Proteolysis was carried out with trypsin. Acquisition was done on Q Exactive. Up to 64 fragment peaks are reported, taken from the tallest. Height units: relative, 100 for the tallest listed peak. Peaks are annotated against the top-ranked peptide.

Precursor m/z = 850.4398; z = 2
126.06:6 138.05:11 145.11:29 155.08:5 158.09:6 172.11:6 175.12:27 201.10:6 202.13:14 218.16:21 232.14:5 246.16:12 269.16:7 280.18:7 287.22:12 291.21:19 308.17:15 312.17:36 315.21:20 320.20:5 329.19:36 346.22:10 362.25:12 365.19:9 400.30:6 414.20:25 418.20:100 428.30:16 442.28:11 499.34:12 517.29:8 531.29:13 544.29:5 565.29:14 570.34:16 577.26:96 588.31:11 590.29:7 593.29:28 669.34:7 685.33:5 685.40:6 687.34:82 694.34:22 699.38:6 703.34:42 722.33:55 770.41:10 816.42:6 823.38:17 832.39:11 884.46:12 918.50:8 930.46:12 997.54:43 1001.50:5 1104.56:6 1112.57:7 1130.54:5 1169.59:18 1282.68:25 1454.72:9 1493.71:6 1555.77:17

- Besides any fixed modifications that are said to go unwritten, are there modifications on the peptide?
  Yes. Modification(s): an iTRAQ 4-plex tag on the N-terminus.

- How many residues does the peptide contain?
  15 amino acid residues.

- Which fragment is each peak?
  175.12: y1 +R
232.14: y2 +G
329.19: y3 +P
442.28: y4 +L
570.34: y5 +Q
699.38: y6 +E
770.41: y7 +A
884.46: y8 +N
997.54: y9 +I
1112.57: y10 +D
1169.59: y11 +G
1282.68: y12 +L
1454.72: y14 +GD
246.16: b1 +(itraq4)-T
418.20: b3 +GD
531.29: b4 +L
588.31: b5 +G
703.34: b6 +D
816.42: b7 +I
930.46: b8 +N
1001.50: b9 +A
1130.54: b10 +E
158.09: y1-NH3
312.17: y3-NH3
685.33: b6-H2O
218.16: a1
155.08: int(PG)
414.20: int(DINA)
145.11: tag ion

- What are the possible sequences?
  1. (itraq4)-TGDLGDINAEQLPGR	99%

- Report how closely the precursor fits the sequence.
  m/z (calc) = 850.4402; error = -0.5 ppm.